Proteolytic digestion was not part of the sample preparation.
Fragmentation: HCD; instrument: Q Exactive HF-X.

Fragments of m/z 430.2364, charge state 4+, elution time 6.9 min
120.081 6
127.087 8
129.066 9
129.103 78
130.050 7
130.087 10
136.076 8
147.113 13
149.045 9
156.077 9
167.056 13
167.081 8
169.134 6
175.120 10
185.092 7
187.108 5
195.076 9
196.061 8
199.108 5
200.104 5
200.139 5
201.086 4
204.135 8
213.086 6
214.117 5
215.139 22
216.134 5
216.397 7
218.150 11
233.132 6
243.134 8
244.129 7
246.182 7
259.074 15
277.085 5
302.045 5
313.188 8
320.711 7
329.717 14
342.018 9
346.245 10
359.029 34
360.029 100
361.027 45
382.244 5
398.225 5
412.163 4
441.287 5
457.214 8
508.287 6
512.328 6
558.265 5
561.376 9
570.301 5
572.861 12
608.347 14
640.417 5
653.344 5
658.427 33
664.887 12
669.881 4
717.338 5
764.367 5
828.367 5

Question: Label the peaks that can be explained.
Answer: [(147.113, "y1 +K"), (218.150, "y2 +A"), (346.245, "y3 +K"), (561.376, "y5 +SK"), (658.427, "y6 +P"), (329.717, "y6++"), (608.347, "y11++"), (664.887, "y12++ +I"), (243.134, "b2 +LE"), (129.103, "y1-H2O"), (130.087, "y1-NH3"), (200.139, "y2-H2O"), (640.417, "y6-H2O"), (320.711, "y6-H2O++"), (215.139, "a2"), (313.188, "internal PSK"), (457.214, "internal GRNE")]

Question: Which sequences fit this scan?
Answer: LEM(ox)IGRNETPSKKAK 99%